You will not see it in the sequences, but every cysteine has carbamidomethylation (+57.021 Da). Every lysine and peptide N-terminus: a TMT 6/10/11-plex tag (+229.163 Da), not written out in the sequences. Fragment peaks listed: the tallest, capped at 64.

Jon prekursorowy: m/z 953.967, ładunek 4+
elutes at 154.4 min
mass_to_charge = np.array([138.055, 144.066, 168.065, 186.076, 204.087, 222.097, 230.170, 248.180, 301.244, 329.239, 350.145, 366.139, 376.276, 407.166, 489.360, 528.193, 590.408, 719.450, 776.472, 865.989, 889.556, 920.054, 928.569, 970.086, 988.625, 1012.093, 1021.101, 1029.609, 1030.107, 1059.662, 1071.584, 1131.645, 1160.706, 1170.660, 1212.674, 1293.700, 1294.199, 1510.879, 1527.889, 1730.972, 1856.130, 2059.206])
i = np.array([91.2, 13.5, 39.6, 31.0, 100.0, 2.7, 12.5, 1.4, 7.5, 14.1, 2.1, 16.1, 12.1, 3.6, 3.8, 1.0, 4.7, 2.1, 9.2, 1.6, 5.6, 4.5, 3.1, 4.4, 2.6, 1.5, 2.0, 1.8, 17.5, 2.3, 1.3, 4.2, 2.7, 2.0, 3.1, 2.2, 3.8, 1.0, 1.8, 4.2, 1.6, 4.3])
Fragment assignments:
376.276,y1 +K
489.360,y2 +L
590.408,y3 +T
719.450,y4 +E
776.472,y5 +G
889.556,y6 +L
988.625,y7 +V
1059.662,y8 +A
1160.706,y9 +T
1527.889,y13
329.239,b1 +V
1510.879,y13-NH3
301.244,a1
138.055,ox HexNAc fragment
144.066,ox HexNAc fragment
168.065,ox HexNAc-2H2O
186.076,ox HexNAc-H2O
204.087,ox HexNAc
366.139,ox HexHexNAc
528.193,ox Hex2HexNAc
928.569,Y0++
1030.107,Y1++
1131.645,Y2++
1212.674,Y3++
1293.700,Y4++
1856.130,Y0
2059.206,Y1
230.170,intact tag
1294.199,Y4++ isotope
Call: VPGNVTAVLGETLK plus an N-glycan near 1956 Da; its composition is open, taking the precursor as the M+1 isotope peak
Match probability: 0.90
Observed mass: 3811.839 Da

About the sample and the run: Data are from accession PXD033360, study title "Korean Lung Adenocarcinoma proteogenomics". Species of origin: Homo sapiens. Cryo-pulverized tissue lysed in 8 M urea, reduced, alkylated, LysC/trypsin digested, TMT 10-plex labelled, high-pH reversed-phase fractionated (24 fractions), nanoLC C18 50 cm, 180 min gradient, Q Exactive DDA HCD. Sample details: material: lung tissue; clinical group: never-smoker lung adenocarcinoma without EGFR or ALK alteration; extract: tryptic peptides, high-pH reversed-phase fraction, global proteome; fraction: 6. Cleavage enzyme: trypsin. Fragment spectra were generated by HCD and measured on Q Exactive.